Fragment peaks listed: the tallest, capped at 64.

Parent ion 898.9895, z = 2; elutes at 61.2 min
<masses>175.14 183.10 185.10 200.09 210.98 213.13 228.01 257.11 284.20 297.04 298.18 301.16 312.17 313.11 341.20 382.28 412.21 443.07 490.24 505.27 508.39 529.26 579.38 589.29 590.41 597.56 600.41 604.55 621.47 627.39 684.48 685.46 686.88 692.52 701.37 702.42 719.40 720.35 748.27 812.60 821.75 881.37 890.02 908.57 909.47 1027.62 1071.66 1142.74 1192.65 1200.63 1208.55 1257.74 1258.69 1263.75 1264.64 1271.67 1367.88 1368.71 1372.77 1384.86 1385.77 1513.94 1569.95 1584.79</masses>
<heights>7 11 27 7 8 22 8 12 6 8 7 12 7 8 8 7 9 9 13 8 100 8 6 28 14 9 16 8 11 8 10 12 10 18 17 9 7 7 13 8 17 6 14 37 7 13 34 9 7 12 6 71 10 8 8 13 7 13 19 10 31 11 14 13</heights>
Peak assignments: 185.10 -> y1, 213.13 -> b2, 284.20 -> b3, 412.21 -> b4, 508.39 -> y4, 579.38 -> b6-18, 597.56 -> b6, 621.47 -> y5, 684.48 -> y12-18^2+, 692.52 -> y6, 890.02 -> parent-18^2+, 908.57 -> y8, 909.47 -> y8 M+1, 1071.66 -> y9, 1200.63 -> y10, 1257.74 -> y11, 1258.69 -> y11 M+1, 1271.67 -> b12-18, 1367.88 -> y12-18, 1368.71 -> b13-18 or y12-17, 1385.77 -> y12, 1513.94 -> y13, 1584.79 -> y14
Candidate peptides:
1. VLAQQGEYSEAIPILR[Label:13C(6)15N(4)]: almost certain, 99%
Mods: a heavy SILAC label on R16; Precursor error: -3.5 ppm; Share of listed intensity explained: 54%; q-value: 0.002; Measured neutral mass: 1795.964 Da

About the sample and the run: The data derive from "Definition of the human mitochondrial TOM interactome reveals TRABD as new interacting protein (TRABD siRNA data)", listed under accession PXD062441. organism=Homo sapiens. Sample details: strain: HEK293 Flp-In T-REx; material: whole cell lysate; medium: SILAC DMEM high glucose with 10% dialyzed FBS; time: 72 h after siRNA transfection; silac mix: TRABD siRNA versus non-targeting siRNA. Protein cleavage by trypsin. Peptides were fragmented with HCD and the spectra were recorded on Orbitrap Ascend. Fragment m/z values are accurate only to about 0.5.